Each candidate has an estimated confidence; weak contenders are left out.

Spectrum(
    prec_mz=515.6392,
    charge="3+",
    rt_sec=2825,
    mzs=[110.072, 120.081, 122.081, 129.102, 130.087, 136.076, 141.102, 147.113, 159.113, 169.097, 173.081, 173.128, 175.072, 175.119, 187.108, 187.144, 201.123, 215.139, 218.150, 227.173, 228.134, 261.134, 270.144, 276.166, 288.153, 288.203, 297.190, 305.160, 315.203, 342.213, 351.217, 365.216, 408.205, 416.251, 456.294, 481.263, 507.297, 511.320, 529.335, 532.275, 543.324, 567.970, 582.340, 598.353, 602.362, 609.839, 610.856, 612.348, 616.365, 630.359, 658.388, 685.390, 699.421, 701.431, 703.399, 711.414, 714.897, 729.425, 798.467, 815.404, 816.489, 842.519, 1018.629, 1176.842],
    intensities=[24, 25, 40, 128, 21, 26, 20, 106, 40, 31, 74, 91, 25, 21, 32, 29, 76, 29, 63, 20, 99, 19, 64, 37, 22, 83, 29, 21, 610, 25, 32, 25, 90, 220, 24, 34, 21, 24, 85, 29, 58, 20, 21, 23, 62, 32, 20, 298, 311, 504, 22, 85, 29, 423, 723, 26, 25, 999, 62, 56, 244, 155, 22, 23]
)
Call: [+42.0106]-VKSVSSVLSSLTPAK 90%
Calculated mass: 1543.8821 Da; Precursor mass error: +8.8 ppm; Bond coverage: 8 of 14; Source protein: Metastasis-associated protein MTA1 (MTA1, Q13330); Location: 553-567; Organism: Homo sapiens; Residues whose order the peaks leave open: V1-V7
Peaks accounted for:
* 129.102 = y1-H2O
* 130.087 = y1-NH3
* 141.102 = internal-PA-CO
* 147.113 = y1
* 159.113 = internal-SV-CO
* 169.097 = internal-PA
* 175.072 = internal-SS
* 187.108 = internal-SV
* 187.144 = internal-LT-CO
* 201.123 = y2-NH3
* 215.139 = internal-LT
* 218.150 = y2
* 270.144 = internal-TPA
* 297.190 = y3-H2O
* 315.203 = y3
* 365.216 = b7²⁺
* 416.251 = y4
* 511.320 = y5-H2O
* 529.335 = y5
* 598.353 = y6-H2O
* 616.365 = y6
* 685.390 = y7-H2O
* 703.399 = y7
* 798.467 = y8-H2O
* 816.489 = y8

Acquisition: The sample derives from Homo sapiens. The experiment used HCD for fragmentation.